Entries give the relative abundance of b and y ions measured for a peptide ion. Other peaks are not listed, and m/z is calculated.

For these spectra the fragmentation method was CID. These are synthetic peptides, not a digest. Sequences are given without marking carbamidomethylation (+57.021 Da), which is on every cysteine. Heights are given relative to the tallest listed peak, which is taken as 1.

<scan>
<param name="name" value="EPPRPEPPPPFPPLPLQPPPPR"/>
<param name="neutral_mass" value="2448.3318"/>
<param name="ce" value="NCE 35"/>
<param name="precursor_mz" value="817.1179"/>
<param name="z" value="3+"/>
<MZ>604.861 1241.631 944.012 563.330 901.525 1111.662 774.914 621.319 1208.715 669.846 803.405 872.501 451.266 556.335 706.352 879.983 985.549 282.169 466.277 499.259 678.395 691.389 726.922 804.473 937.022 992.538 1014.609 1041.065 1089.591 718.372 900.457 997.510 1452.836</MZ>
<int>1.000 0.320 0.170 0.160 0.150 0.140 0.130 0.120 0.120 0.100 0.070 0.060 0.050 0.030 0.030 0.030 0.030 0.020 0.020 0.020 0.020 0.020 0.020 0.020 0.020 0.020 0.020 0.020 0.020 0.010 0.010 0.010 0.010</int>
<label>"y11++" "b11" "b17++" "y5" "y8" "y10" "b14++" "b11++" "y11" "b12++" "b7" "y16++" "y8++" "y10++" "b6" "b16++" "y18++" "y5++" "y4" "b9++" "y12++" "y6" "y13++" "y7" "y17++" "b18++" "y9" "b19++" "b20++" "b13++" "b8" "b9" "y13"</label>
</scan>

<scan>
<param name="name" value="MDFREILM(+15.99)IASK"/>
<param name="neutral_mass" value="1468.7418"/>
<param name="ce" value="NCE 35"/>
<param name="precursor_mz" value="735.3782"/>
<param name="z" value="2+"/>
<MZ>612.344 1236.612 679.287 905.455 1052.490 526.749 1165.574 678.385 1323.644 305.182 418.266 565.301 662.325 792.371 234.145 618.809 920.512</MZ>
<int>1.000 0.070 0.050 0.050 0.050 0.040 0.040 0.030 0.030 0.020 0.020 0.020 0.020 0.020 0.010 0.010 0.010</int>
<label>"y10++" "b10" "b5" "b7" "b8" "b8++" "b9" "y6" "b11" "y3" "y4" "y5" "b11++" "b6" "y2" "b10++" "y8"</label>
</scan>

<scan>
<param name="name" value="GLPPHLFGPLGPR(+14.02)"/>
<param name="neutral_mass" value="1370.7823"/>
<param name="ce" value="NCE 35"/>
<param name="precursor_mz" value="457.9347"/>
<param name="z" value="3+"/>
<MZ>601.346 171.113 553.346 277.176 343.209 515.298 305.687 435.763</MZ>
<int>1.000 0.117 0.050 0.033 0.033 0.033 0.017 0.017</int>
<label>"y11++" "b2" "y5" "y5++" "y3" "b10++" "y6++" "y8++"</label>
</scan>

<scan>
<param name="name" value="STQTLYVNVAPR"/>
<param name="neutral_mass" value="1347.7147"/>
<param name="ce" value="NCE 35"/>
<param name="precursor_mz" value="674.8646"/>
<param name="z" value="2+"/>
<MZ>818.452 1077.557 556.320 272.172 343.209 1006.520 655.389 531.277 793.409 931.536 580.825 1032.584 442.277 694.341 418.193 631.349 907.452 317.146 466.272 328.198</MZ>
<int>1.000 0.560 0.520 0.500 0.450 0.390 0.290 0.230 0.150 0.130 0.120 0.120 0.100 0.100 0.060 0.040 0.040 0.030 0.020 0.010</int>
<label>"y7" "b10" "y5" "y2" "y3" "b9" "y6" "b5" "b7" "y8" "y10++" "y9" "y4" "b6" "b4" "y11++" "b8" "b3" "y8++" "y6++"</label>
</scan>

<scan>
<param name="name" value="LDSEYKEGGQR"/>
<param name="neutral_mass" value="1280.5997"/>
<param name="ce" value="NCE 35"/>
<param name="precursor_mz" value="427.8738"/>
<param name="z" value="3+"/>
<MZ>527.252 584.765 419.214 229.118 483.736 417.220 546.263 337.683 360.199 316.150 445.193</MZ>
<int>1.000 0.360 0.330 0.230 0.060 0.050 0.040 0.030 0.030 0.020 0.010</int>
<label>"y9++" "y10++" "y7++" "b2" "y8++" "y4" "y5" "y6++" "y3" "b3" "b4"</label>
</scan>

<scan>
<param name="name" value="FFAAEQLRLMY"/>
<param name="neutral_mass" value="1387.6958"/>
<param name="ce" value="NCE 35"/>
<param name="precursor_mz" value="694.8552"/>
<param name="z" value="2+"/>
<MZ>604.318 566.261 538.798 1076.589 582.307 963.505 1094.566 482.256 547.787 1207.629 823.449 807.404 952.492 1023.529 313.122 366.181 295.144 426.206 437.218 621.321 476.750 512.268</MZ>
<int>1.000 0.940 0.790 0.700 0.480 0.440 0.330 0.250 0.250 0.230 0.220 0.210 0.210 0.170 0.120 0.120 0.110 0.080 0.050 0.030 0.020 0.020</int>
<label>"b10++" "b5" "b9++" "b9" "y4" "b8" "y9" "b8++" "y9++" "b10" "y6" "b7" "y7" "y8" "y2" "b3" "b2" "y3" "b4" "y10++" "y7++" "y8++"</label>
</scan>

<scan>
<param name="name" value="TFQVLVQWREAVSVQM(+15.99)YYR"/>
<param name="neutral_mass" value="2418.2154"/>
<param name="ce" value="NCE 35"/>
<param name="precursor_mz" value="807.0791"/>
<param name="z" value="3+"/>
<MZ>1086.057 776.340 962.440 729.399 972.493 915.951 679.864 866.417 709.348 1022.028 772.915 875.408 648.281 1061.508 501.246 644.346 688.403 1041.527 959.996 579.825 589.334 1123.059 1002.541 1261.588 338.182 531.258 1457.790 476.250 886.478 377.182 481.724 816.461 1358.722 566.776 1132.546 631.298 1158.642 249.123 388.673 438.208 1159.591 822.449 1287.684 251.126 324.644 1643.890 1544.822</MZ>
<int>1.000 0.990 0.970 0.950 0.890 0.840 0.790 0.600 0.440 0.360 0.340 0.280 0.250 0.250 0.240 0.220 0.210 0.200 0.190 0.180 0.170 0.160 0.140 0.140 0.130 0.130 0.130 0.120 0.120 0.100 0.100 0.100 0.100 0.090 0.080 0.070 0.060 0.050 0.050 0.050 0.050 0.040 0.030 0.020 0.020 0.020 0.010</int>
<label>"y17++" "y5" "y7" "b12++" "y15++" "y14++" "b11++" "y13++" "y11++" "y16++" "b13++" "y6" "y4" "y8" "y3" "b10++" "b6" "b17++" "b16++" "b9++" "b5" "b18++" "b8" "y10" "y2" "y8++" "b12" "b4" "b15++" "b3" "y7++" "b7" "b11" "y9++" "y9" "y10++" "b9" "b2" "y5++" "y6++" "y18++" "b14++" "b10" "y3++" "y4++" "b14" "b13"</label>
</scan>

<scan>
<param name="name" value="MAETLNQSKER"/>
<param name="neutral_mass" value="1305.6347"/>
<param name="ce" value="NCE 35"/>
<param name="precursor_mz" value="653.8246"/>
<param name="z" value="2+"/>
<MZ>761.390 552.786 488.265 588.304 874.474 975.522 519.289 1104.564 647.347 875.393 1132.530 332.127 304.162 432.257 433.175 203.085 546.259 381.199 1175.601 788.361 1003.488 502.247 660.302</MZ>
<int>1.000 0.590 0.500 0.500 0.500 0.460 0.340 0.220 0.160 0.160 0.140 0.130 0.120 0.100 0.100 0.070 0.070 0.060 0.060 0.050 0.040 0.030 0.020</int>
<label>"y6" "y9++" "y8++" "y10++" "y7" "y8" "y4" "y9" "y5" "b8" "b10" "b3" "y2" "y3" "b4" "b2" "b5" "y6++" "y10" "b7" "b9" "b9++" "b6"</label>
</scan>

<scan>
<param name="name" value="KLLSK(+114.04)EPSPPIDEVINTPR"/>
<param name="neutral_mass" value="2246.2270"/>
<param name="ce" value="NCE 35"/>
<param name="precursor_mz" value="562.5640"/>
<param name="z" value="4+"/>
<MZ>824.451 487.262 774.917 587.665 600.346 549.970 516.947 407.245 300.677 625.841 373.219 710.396 499.287 880.993 659.361 813.483 272.172 652.882 355.270 547.814 699.415 717.883 350.211 397.896 455.771 528.788 244.135 442.302 602.651 669.357 938.015 414.732 472.246 596.340 684.440 691.712</MZ>
<int>1.000 0.700 0.660 0.420 0.380 0.260 0.200 0.190 0.140 0.120 0.100 0.090 0.080 0.080 0.070 0.060 0.050 0.050 0.040 0.040 0.040 0.040 0.030 0.030 0.030 0.030 0.020 0.020 0.020 0.020 0.020 0.010 0.010 0.010 0.010 0.010</int>
<label>"b14++" "y4" "b13++" "b15+++" "y5" "b14+++" "b13+++" "b6++" "y5++" "y11++" "y3" "b12++" "b8++" "b15++" "b17+++" "b6" "y2" "b11++" "b3" "b9++" "y6" "y13++" "y6++" "b10+++" "b7++" "y9++" "y4++" "b4" "y15+++" "y12++" "b16++" "y7++" "y8++" "b10++" "b5" "b18+++"</label>
</scan>

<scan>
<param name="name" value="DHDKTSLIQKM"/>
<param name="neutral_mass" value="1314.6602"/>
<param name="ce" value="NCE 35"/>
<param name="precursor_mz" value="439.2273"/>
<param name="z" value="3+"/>
<MZ>406.212 519.296 532.294 253.093 583.812 368.120 399.193 496.215 278.153 632.380 150.058 260.152 360.210 455.735 474.781 719.412 299.135 316.694 342.651 797.379 597.263 910.463 1038.521 684.295 820.460</MZ>
<int>1.000 0.946 0.729 0.541 0.541 0.351 0.324 0.324 0.297 0.297 0.216 0.189 0.162 0.135 0.135 0.135 0.108 0.108 0.108 0.108 0.081 0.081 0.081 0.054 0.027</int>
<label>"y3" "y4" "y9++" "b2" "b10++" "b3" "b7++" "b4" "y2" "y5" "y1" "y4++" "y6++" "b8++" "y8++" "y6" "b5++" "y5++" "b6++" "b7" "b5" "b8" "b9" "b6" "y7"</label>
</scan>

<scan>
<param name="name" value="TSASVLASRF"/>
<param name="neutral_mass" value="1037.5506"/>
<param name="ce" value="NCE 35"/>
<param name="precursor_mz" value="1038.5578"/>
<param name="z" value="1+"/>
<MZ>873.479 850.478 937.510 480.257 692.409 593.341 779.441 446.225 559.309 409.219 630.346 322.187 717.378 347.156</MZ>
<int>1.000 0.150 0.110 0.100 0.090 0.080 0.080 0.070 0.070 0.050 0.040 0.030 0.030 0.020</int>
<label>"b9" "y8" "y9" "y4" "y6" "y5" "y7" "b5" "b6" "y3" "b7" "y2" "b8" "b4"</label>
</scan>

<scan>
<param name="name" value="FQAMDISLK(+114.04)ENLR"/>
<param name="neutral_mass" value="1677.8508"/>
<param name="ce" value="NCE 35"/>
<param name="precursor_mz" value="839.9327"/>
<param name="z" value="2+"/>
<MZ>973.543 773.426 531.289 1086.627 1201.654 886.510 702.369 1403.731 706.323 347.171 1148.577 574.792 593.239 1332.694 276.134 402.246 793.355 906.439 543.817 1277.620 1504.746 666.851 766.398 288.203 478.212 1391.662 443.759 487.275 601.330 696.335 752.877</MZ>
<int>1.000 0.550 0.440 0.360 0.330 0.300 0.290 0.260 0.190 0.180 0.170 0.150 0.150 0.150 0.130 0.130 0.110 0.100 0.070 0.070 0.070 0.060 0.060 0.040 0.040 0.030 0.020 0.020 0.020 0.020 0.010</int>
<label>"y7" "y5" "y4" "y8" "y9" "y6" "y11++" "y11" "b6" "b3" "b9" "b9++" "b5" "y10" "b2" "y3" "b7" "b8" "y8++" "b10" "b12" "y10++" "y12++" "y2" "b4" "b11" "y6++" "y7++" "y9++" "b11++" "b12++"</label>
</scan>

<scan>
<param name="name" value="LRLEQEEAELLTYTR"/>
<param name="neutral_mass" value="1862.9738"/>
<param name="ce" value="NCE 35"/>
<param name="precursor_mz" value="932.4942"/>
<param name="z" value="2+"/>
<MZ>1098.543 966.525 766.446 1095.568 1352.669 898.463 512.319 1324.711 1594.796 769.420 1224.611 895.488 1211.627 875.952 540.278 653.362 1425.758 969.500 1481.712 640.378 1689.869 741.360 1588.822 713.383 439.230 549.775 662.859 270.192 383.277 483.766 794.914 797.902 276.167 485.254 606.317 612.809 845.438 548.288 676.838 448.248 449.735</MZ>
<int>1.000 0.810 0.790 0.750 0.660 0.640 0.420 0.420 0.410 0.400 0.400 0.360 0.320 0.300 0.230 0.230 0.210 0.200 0.200 0.140 0.130 0.120 0.110 0.100 0.080 0.070 0.070 0.050 0.050 0.040 0.040 0.040 0.030 0.030 0.030 0.030 0.030 0.020 0.020 0.010 0.010</int>
<label>"b9" "y8" "y6" "y9" "y11" "b7" "b4" "b11" "y13" "b6" "y10" "y7" "b10" "y14++" "y4" "y5" "b12" "b8" "y12" "b5" "b14" "y12++" "b13" "b12++" "y3" "b9++" "b11++" "b2" "b3" "y8++" "b13++" "y13++" "y2" "b8++" "b10++" "y10++" "b14++" "y9++" "y11++" "y7++" "b7++"</label>
</scan>